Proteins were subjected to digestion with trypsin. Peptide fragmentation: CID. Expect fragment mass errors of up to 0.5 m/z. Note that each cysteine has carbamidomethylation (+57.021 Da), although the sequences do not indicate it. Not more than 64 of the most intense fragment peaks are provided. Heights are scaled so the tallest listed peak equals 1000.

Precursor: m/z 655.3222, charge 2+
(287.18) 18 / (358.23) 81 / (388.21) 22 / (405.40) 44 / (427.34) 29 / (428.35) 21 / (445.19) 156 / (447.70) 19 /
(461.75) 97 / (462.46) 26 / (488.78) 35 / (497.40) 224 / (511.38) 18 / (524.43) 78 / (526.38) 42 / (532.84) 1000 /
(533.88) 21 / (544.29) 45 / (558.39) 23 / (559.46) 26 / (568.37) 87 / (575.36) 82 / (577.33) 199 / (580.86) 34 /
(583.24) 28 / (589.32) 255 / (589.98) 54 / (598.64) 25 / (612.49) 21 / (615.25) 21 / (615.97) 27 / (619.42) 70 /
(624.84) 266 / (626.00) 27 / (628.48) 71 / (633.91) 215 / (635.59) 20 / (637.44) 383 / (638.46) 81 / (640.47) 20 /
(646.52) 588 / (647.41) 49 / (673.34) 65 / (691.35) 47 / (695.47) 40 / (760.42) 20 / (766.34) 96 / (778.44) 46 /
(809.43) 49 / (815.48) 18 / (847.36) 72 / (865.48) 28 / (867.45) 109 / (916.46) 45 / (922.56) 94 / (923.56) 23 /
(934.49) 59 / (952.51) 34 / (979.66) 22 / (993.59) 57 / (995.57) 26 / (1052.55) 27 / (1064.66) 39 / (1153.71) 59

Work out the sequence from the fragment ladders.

With m/z 655.3222 and charge 2+, the precursor has a neutral mass of 1308.630 Da.

The y ladder begins at 19.018 (water plus a proton) and is read from the C-terminus:
y? 358.23: +339.21 = an unresolved gap
y? 445.19: +86.96 = S
y? 619.42: +174.23 = perhaps S + S
y? 766.34: +146.92 = F
y? 867.45: +101.11 = T
y? 995.57: +128.12 = K/Q
y? 1052.55: +56.98 = G
y? 1153.71: +101.16 = T
Subtract the last y ion from the whole peptide (MH+): 155.93 = tentatively R, or G + V, order unknown

Reading the b ions from the N-terminus, with a proton (1.007) as the start:
b? 544.29: +543.28 = an unresolved gap
b? 691.35: +147.06 = F
b? 778.44: +87.09 = S
b? 865.48: +87.04 = S
b? 952.51: +87.03 = S
From the last b ion to the whole peptide (MH+, less water): 339.12 = an unresolved gap

The steps fix [155.93]TG(K/Q)TFSSS[339.21], where a mass stands for residues that they leave open.

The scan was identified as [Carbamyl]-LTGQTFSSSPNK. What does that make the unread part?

The gap of 155.93 is [Carbamyl]-L, calculated 156.090.
The gap of 339.21 is PNK, calculated 339.191.
The peptide's calculated mass is 1308.631 Da.

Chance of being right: 90%
Interpreted peaks: 287.18 a3, 358.23 y3, 427.34 y4-H2O, 445.19 y4, 526.38 b5-H2O, 544.29 b5, 568.37 y11-H2O(2+), 577.33 y11(2+), 619.42 y6, 646.52 prec-H2O(2+), 673.34 b6-H2O, 691.35 b6, 760.42 b7-H2O, 766.34 y7, 778.44 b7, 847.36 b8-H2O, 865.48 b8, 867.45 y8, 934.49 b9-H2O, 952.51 b9, 995.57 y9, 1052.55 y10, 1153.71 y11